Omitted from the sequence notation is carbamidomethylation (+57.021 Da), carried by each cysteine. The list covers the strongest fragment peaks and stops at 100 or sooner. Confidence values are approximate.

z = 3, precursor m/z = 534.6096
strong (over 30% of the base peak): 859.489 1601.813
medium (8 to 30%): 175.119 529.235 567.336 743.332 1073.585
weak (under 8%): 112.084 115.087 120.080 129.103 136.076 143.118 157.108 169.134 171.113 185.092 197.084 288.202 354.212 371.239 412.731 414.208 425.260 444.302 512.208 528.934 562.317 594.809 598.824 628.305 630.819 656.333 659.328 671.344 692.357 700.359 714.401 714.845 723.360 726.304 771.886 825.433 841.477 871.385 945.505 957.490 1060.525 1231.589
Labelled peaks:
| m/z | ion |
|---|---|
| 175.119 | y1 +R |
| 371.239 | y3 +PV |
| 859.489 | y7 |
| 1073.585 | y9 +VD |
| 594.809 | y10(2+) +D |
| 659.328 | y11(2+) +E |
| 723.360 | y12(2+) +Q |
| 414.208 | b3 +RQE |
| 529.235 | b4 +D |
| 628.305 | b5 +V |
| 743.332 | b6 +D |
| 871.385 | b7 +Q |
| 1231.589 | b10 +FGR |
| 157.108 | y1-H2O |
| 354.212 | y3-NH3 |
| 567.336 | y5-NH3 |
| 714.401 | y6-NH3 |
| 957.490 | y8-NH3 |
| 714.845 | y12-NH3(2+) |
| 512.208 | b4-NH3 |
| 726.304 | b6-NH3 |
| 528.934 | precursor-NH3(3+) |
| 1601.813 | precursor |
| 120.080 | imm F |
Candidates:
1. RQEDVDQFGRPVR (0.99)
Elemental formula: C67H108N24O22 | Mass error: -0.0 ppm | Intensity explained: 82% | Protein: Annexin (SMACR_05029, A0A8S9A6D9) | Residues the ladder does not order: F8-R10, P11-V12

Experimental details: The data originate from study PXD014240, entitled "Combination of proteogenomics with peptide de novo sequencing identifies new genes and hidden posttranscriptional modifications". The sample was obtained from Sordaria macrospora. Proteolysis: trypsin.